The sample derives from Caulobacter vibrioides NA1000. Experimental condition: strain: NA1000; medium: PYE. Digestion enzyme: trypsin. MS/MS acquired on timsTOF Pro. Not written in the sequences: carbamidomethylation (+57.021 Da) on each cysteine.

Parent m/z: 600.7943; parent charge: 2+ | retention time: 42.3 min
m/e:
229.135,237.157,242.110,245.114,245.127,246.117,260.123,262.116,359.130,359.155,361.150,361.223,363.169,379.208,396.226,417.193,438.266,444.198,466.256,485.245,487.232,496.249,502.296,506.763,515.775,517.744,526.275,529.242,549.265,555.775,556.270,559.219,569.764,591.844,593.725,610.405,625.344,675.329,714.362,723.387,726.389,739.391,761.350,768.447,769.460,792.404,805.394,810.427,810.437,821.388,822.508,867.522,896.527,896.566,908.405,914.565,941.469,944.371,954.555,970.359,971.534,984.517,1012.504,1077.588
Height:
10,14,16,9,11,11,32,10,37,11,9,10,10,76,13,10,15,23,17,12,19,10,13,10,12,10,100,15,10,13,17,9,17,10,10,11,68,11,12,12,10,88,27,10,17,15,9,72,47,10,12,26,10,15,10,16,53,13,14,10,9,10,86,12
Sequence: STAMANVFGFR
Confidence in the match: 99%
PTMs: none
Theoretical neutral mass: 1199.5757 Da
Error: -1.4 ppm
Matched intensity: 47%
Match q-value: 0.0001
Source protein: Imidazolonepropionase related amidohydrolase (CCNA_02050, A0A0H3C824)
Residues: 239-249
Taxon: Caulobacter vibrioides
Observed mass: 1199.574 Da
Fragment matches:
y4+: 526.275
y6+: 739.391
y9+: 1012.504
y3+: 379.208
y7+: 810.427
y5+: 625.344
y8+: 941.469
b3+: 260.123
b5-H2O+: 444.198
b3-H2O+: 242.110
y9++: 506.763
b6-NH3+: 559.219